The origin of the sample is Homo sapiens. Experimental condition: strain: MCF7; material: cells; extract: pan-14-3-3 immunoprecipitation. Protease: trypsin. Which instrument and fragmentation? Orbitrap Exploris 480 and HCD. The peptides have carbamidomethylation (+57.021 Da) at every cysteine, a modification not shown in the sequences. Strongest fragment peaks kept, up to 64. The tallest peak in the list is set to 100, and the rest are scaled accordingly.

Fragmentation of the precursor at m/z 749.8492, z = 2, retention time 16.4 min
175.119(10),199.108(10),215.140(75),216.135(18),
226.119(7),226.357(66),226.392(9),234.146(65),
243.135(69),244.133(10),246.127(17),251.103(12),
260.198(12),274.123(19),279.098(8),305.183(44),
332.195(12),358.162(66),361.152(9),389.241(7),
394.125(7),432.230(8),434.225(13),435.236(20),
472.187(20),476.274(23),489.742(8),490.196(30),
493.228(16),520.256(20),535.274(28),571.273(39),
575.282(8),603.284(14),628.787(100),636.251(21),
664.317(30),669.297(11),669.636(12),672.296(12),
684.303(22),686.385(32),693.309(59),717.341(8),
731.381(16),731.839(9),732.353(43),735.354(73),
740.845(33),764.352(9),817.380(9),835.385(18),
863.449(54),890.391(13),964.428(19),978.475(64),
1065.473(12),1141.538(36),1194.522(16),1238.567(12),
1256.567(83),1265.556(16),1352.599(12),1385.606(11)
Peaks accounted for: {"y2 +SK": 234.146, "y3 +A": 305.183, "y4 +E": 434.225, "y5 +T": 535.274, "y6 +E": 664.317, "y7 +A": 735.354, "y8 +K": 863.449, "y8(2+)": 432.230, "y9 +D": 978.475, "y9(2+)": 489.742, "y10 +Y": 1141.538, "y10(2+)": 571.273, "y11 +D": 1256.567, "y11(2+)": 628.787, "y12 +E": 1385.606, "y12(2+)": 693.309, "b2 +LE": 243.135, "b3 +D": 358.162, "b5 +YD": 636.251, "b6 +K": 764.352, "b7 +A": 835.385, "b8 +E": 964.428, "b9 +T": 1065.473, "b10 +E": 1194.522, "b11 +A": 1265.556, "b12 +S": 1352.599, "y2-H2O": 216.135, "y7-H2O": 717.341, "y11-H2O": 1238.567, "y12-H2O(2+)": 684.303, "b7-H2O": 817.380, "a2": 215.140, "prec-H2O(2+)": 740.845, "internal DY-CO": 251.103, "internal DY": 279.098, "internal DYD": 394.125}
Possible peptides:
* LEDYDKAETEASK | confident, 99%
Mods: none; Elemental formula: C63H99N15O27; Calculated monoisotopic mass: 1497.6835 Da; Precursor error: +0.2 ppm; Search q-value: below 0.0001; Protein: Protein unc-45 homolog A (UNC45A, Q9H3U1); Measured neutral mass: 1497.684 Da